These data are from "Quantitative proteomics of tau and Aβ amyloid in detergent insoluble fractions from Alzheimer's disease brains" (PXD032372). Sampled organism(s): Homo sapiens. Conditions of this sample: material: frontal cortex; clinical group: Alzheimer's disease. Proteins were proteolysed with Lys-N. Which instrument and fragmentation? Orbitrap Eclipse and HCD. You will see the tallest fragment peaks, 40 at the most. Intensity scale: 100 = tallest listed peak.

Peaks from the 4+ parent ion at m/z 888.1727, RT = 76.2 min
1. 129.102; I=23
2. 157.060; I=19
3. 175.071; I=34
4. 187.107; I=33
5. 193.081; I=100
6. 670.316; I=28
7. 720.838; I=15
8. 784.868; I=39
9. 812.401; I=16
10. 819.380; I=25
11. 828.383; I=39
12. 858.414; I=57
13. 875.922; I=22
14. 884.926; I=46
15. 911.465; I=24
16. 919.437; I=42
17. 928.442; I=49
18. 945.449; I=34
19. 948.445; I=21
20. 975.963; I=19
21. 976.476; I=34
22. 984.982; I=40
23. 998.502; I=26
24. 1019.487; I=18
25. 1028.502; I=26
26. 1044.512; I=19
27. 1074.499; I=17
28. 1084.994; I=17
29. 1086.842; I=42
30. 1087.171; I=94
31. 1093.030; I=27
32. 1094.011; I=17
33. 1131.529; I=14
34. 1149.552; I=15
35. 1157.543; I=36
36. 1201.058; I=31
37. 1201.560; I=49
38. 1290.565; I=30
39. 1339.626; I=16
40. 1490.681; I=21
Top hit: KDRWPEVSPEDTQSLSLSEESPSKETSLDVSS (confidence 99%)
PTMs: none
Molecular formula: C149H237N39O61
Calculated mass: 3548.6642 Da
Error: -0.7 ppm
Intensity explained: 75%
Cleavages seen: 16 of 31
Species: Homo sapiens
Observed mass: 3548.662 Da
Residues whose order the peaks leave open: K1-E6, P9-D11, P22-D29
Peak annotations:
y2-H2O: 175.07
int(VS): 187.11
y2: 193.08
b11++: 670.32
b12++: 720.84
b13++: 784.87
b6: 812.40
b14++: 828.38
b15-H2O++: 875.92
b15++: 884.93
b7: 911.47
b16-H2O++: 919.44
b16++: 928.44
y9-NH3: 948.45
b17-NH3++: 976.48
b17++: 984.98
b8: 998.50
b18-H2O++: 1019.49
b18++: 1028.50
b29+++: 1086.84
b29+++ isotope: 1087.17
b19++: 1093.03
y11: 1149.55
b20++: 1157.54
b21++: 1201.06
b21++ isotope: 1201.56
b11: 1339.63